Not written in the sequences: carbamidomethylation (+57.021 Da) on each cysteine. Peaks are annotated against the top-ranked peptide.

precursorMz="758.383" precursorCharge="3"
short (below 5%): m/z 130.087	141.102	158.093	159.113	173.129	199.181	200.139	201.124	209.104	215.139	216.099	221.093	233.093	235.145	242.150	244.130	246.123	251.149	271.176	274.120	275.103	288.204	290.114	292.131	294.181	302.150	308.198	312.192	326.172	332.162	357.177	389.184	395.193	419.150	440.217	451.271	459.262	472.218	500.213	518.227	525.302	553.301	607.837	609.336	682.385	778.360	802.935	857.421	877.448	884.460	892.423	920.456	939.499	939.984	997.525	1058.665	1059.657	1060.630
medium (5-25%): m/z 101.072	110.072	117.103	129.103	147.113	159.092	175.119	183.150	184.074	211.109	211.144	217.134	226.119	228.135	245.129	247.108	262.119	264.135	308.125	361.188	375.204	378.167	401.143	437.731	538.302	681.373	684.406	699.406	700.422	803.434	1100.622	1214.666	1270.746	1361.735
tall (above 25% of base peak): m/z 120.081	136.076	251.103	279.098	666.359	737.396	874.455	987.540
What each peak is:
101.072 → imm Q
110.072 → imm H
120.081 → imm F
136.076 → imm Y
158.093 → y1-NH3
175.119 → y1
200.139 → internal-VQ-CO
209.104 → internal-HA
216.099 → internal-GAS
221.093 → internal-YG
226.119 → internal-GSV-H2O
228.135 → internal-VQ
244.130 → internal-GSV
251.103 → a2
251.149 → internal-LH
262.119 → internal-FN
264.135 → internal-QY-CO
271.176 → y2-NH3
279.098 → b2
288.204 → y2
290.114 → internal-YGS-H2O
292.131 → internal-QY
308.125 → internal-YGS
361.188 → internal-VFN
375.204 → internal-FNL
378.167 → b3
437.731 → y8(2+)
451.271 → y3
538.302 → y4
607.837 → y11(2+)
609.336 → y5
666.359 → y6
681.373 → y12(2+)
737.396 → y7
802.935 → y15(2+)
803.434 → y15(2+) 13C
857.421 → y8-NH3
874.455 → y8
884.460 → y16(2+)
939.984 → y17-NH3(2+)
987.540 → y9
1100.622 → y10
1214.666 → y11
1361.735 → y12
Best match: DYVQYGSVFNLLHAGASYLR 99%
Calculated mass: 2272.1277 Da | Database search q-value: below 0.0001 | Taxon: Neurospora crassa | Residues the ladder does not order: D1-Y2, G6-V8

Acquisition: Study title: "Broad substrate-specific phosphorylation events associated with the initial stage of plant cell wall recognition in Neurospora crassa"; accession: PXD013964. The specimen is from Neurospora crassa. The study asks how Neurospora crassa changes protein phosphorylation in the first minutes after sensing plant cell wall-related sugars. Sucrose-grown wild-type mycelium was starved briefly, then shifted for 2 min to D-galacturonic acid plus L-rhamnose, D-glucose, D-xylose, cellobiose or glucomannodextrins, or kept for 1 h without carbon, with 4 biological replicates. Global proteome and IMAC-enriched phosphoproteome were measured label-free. Sample details: strain: FGSC 2489; genotype: wild type; medium: Vogel's salts, pre-grown on 2% sucrose; treatment: cellobiose; dose: 0.5%; time: 2 minute. Digestion was done with trypsin. Spectra were acquired on Q Exactive.